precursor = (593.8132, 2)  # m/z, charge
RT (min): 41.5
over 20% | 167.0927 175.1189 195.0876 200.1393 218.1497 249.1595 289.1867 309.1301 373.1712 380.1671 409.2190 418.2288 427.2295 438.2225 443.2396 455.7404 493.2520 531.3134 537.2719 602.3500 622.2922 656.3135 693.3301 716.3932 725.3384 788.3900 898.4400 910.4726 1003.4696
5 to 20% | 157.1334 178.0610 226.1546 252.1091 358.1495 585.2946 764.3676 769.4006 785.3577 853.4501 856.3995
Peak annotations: 218.1497: y2 +AK, 289.1867: y3 +A, 418.2288: y4 +E, 531.3134: y5 +I, 602.3500: y6 +A, 716.3932: y7 +N, 853.4501: y8 +H, 427.2295: y8²⁺, 910.4726: y9 +G, 455.7404: y9²⁺, 537.2719: y10²⁺ +Y, 656.3135: b6, 769.4006: b7 +I, 898.4400: b8 +E, 200.1393: y2-H2O, 249.1595: a2, 585.2946: parent-NH3²⁺, 167.0927: internal GH-CO, 195.0876: internal GH, 252.1091: internal HN, 309.1301: internal GHN, 358.1495: internal YGH, 380.1671: internal GHNA
Peptide matches: {"LYGHNAIEAAK": "99%"}
PTMs: none
Formula: C53H83N15O16
Monoisotopic mass: 1185.6142 Da
Mass error: -2.0 ppm
Share of listed intensity explained: 72%
Protein's organism: Ruegeria pomeroyi
Residues whose order the peaks leave open: A10-K11

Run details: Species listed for the study: Alteromonas macleodii and Ruegeria pomeroyi DSS-3. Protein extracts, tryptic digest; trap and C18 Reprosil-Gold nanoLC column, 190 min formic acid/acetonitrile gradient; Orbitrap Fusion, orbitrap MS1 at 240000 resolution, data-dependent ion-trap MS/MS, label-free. Sample conditions: strain: DSS-3; material: cells; medium: glucose + acetate. Digestion: trypsin. The instrument in this experiment was Orbitrap Fusion.